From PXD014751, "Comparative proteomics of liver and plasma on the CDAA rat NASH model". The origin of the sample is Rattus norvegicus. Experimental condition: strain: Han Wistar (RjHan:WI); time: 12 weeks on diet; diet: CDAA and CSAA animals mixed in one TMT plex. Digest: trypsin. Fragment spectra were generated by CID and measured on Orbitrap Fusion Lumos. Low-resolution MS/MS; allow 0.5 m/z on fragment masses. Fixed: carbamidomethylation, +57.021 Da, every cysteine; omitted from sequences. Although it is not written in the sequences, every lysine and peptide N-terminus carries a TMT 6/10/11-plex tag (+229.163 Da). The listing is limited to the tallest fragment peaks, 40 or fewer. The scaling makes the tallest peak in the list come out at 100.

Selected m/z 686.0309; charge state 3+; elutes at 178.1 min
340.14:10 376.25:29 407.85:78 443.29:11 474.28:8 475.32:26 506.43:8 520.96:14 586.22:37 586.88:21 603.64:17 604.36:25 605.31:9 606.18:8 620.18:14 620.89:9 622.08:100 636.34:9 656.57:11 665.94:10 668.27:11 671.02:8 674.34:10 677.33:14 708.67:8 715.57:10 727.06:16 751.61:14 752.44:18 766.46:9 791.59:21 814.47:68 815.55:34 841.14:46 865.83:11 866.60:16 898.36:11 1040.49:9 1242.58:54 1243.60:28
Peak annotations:
376.25 → y1 +K
475.32 → y2 +V
604.36 → y3 +E
814.47 → y5 +PI
407.85 → y5²⁺
443.29 → y6²⁺ +A
668.27 → b4
1040.49 → b7 +NEE
520.96 → b7²⁺
586.22 → b8²⁺ +M
1242.58 → b9 +A
622.08 → b9²⁺
727.06 → b11²⁺ +PI
791.59 → b12²⁺ +E
841.14 → b13²⁺ +V
340.14 → b2-H2O
605.31 → y3+i
815.55 → y5+i
1243.60 → b9+i
Leading candidate: AGYFNEEMAPIEVK (99%)
Modified residues: only the fixed ones
Formula: C88[13C]8H148N18[15N]2O27S
Mass error: -2.1 ppm
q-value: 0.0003
From protein: 3-ketoacyl-CoA thiolase, mitochondrial (Acaa2, P13437)
Position in protein: 196-209
Protein's organism: Rattus norvegicus
Precursor neutral mass: 2055.071 Da
Specificity: one end was not made by the enzyme